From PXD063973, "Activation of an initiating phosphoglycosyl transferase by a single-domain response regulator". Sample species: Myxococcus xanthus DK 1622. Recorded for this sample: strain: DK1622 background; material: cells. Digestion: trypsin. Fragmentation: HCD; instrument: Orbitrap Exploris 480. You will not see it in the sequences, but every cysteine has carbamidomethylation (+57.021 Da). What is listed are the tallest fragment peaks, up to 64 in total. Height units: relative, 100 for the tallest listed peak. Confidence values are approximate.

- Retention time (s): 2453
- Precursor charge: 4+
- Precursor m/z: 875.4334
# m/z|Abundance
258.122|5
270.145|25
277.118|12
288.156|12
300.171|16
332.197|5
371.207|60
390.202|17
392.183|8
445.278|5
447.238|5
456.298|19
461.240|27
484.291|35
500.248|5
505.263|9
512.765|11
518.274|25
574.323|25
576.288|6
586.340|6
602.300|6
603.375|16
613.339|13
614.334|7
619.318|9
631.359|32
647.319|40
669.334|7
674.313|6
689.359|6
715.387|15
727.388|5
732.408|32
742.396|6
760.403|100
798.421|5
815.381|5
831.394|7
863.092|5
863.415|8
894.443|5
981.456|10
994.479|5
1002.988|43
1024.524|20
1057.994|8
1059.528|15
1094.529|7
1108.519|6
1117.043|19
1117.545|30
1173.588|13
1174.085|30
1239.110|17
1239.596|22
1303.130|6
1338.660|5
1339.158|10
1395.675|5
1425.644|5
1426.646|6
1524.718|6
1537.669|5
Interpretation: SSLYSTAIAQMLDIPVFHVNGDDPEACVHIAK
P(correct): 0.90
Next best: none
Modifications: only the fixed ones | Molecular formula: C154H240N40O49S2 | Theoretical neutral mass: 3497.6959 Da | Explained intensity: 32% | Cleavages seen: 15 of 31 | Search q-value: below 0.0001 | Protein: oxoglutarate dehydrogenase (succinyl-transferring) (sucA, Q1CZK3) | Position in protein: 420-451 | Species: Myxococcus xanthus | Precursor neutral mass: 3497.704 Da
Annotated peaks: 270.145 b3-H2O; 288.156 b3; 512.765 y9 2+; 727.388 y6; 798.421 y7; 831.394 y15 2+; 894.443 b9; 994.479 y18-NH3 2+; 1002.988 y18 2+; 1024.524 y9; 1059.528 y19 2+; 1094.529 b30 3+; 1108.519 y20-NH3 2+; 1117.043 y20 2+; 1117.545 y20 2+ iso1; 1173.588 y21 2+; 1174.085 y21 2+ iso1; 1239.110 y22 2+; 1303.130 y23 2+; 1338.660 y24 2+; 1339.158 y24 2+ iso1; 1425.644 y13; 1426.646 y13 iso1; 1524.718 y14